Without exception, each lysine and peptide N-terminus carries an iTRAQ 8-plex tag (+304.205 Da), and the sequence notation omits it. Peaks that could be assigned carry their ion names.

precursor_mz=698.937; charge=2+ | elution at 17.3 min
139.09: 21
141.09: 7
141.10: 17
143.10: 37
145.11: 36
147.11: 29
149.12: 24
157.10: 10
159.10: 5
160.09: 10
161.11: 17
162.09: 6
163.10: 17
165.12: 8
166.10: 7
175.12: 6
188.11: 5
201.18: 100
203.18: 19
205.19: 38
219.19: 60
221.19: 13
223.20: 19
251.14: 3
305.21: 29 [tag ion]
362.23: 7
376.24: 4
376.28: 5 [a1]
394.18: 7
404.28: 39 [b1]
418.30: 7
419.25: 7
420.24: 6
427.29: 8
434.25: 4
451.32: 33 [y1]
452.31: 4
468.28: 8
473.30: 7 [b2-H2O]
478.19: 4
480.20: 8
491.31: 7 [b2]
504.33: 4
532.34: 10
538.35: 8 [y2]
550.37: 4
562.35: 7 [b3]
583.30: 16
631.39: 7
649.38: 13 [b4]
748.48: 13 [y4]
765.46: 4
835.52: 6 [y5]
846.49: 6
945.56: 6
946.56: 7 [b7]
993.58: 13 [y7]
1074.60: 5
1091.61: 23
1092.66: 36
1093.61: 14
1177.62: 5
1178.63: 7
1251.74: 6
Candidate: VSASPLSK
Assignment confidence: very high, 99%
Alternative assignments: nothing close
Formula: C48[13C]14H109N15[15N]2O18; Matched intensity: 20%; Backbone bonds with an ion: 6 of 7; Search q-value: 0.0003; Observed mass: 1395.859 Da; Order not fixed by the main ion series: P5-L6

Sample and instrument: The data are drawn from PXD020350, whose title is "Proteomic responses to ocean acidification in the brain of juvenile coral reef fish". Source organism: Acanthochromis polyacanthus. The sample: material: whole brain; time: juvenile, 5 weeks old; extract: protein, tryptic peptides, SCX fractionated; mixed channels: control and elevated CO2 (short-term, long-term, inter-generational) for sensitive and tolerant parental phenotypes. Protein digestion was performed with trypsin. The peptides were measured on Q Exactive HF.